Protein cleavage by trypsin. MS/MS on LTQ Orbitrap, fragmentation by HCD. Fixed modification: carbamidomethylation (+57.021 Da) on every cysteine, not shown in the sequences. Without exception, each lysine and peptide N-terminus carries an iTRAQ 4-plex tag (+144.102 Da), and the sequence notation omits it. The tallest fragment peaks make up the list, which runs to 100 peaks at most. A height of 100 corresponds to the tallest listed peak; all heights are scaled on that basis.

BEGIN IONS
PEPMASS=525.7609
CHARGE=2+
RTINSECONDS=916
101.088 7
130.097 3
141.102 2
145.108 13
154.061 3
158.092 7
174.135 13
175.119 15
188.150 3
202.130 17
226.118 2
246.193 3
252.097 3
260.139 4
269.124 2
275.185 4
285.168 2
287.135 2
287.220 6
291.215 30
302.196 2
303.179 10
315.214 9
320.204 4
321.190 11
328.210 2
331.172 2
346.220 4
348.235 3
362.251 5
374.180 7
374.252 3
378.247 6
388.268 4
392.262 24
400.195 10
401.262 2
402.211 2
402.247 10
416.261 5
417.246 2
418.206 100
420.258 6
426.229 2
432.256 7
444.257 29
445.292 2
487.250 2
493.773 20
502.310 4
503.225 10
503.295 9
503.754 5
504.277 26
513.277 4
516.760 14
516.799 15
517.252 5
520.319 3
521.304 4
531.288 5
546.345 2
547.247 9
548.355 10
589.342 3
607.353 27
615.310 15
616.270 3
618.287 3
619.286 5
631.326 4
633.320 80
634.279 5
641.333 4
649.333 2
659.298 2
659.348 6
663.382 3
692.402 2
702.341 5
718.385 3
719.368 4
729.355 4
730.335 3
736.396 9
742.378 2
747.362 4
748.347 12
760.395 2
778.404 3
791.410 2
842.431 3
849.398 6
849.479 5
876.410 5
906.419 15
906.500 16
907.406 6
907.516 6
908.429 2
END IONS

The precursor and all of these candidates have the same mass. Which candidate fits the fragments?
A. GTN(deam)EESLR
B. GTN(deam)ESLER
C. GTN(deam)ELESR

Choice B, GTN(deam)ESLER. Matched ions (b and y): 10 for A, 13 for B and 10 for C.

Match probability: 99%
Identified fragments:
| m/z | ion |
|---|---|
| 418.206 | b3 |
| 633.320 | y5 |
| 504.277 | y4 |
| 202.130 | b1 |
| 175.119 | y1 |
| 615.310 | y5-H2O |
| 516.760 | precursor-H2O++ |
| 174.135 | a1 |
| 145.108 | intact tag |
| 748.347 | y6 |
| 400.195 | b3-H2O |
| 303.179 | b2 |
| 547.247 | b4 |
| 158.092 | y1-NH3 |
| 849.398 | y7 |
| 876.410 | b7 |
| 517.252 | precursor-NH3++ |
| 634.279 | b5 |
| 729.355 | b6-H2O |
| 275.185 | a2 |
| 747.362 | b6 |
| 719.368 | a6 |
| 730.335 | b6-NH3 |
| 616.270 | b5-H2O |
| 285.168 | b2-H2O |
| 287.135 | y2-NH3 |
| 487.250 | y4-NH3 |
| 417.246 | y3 |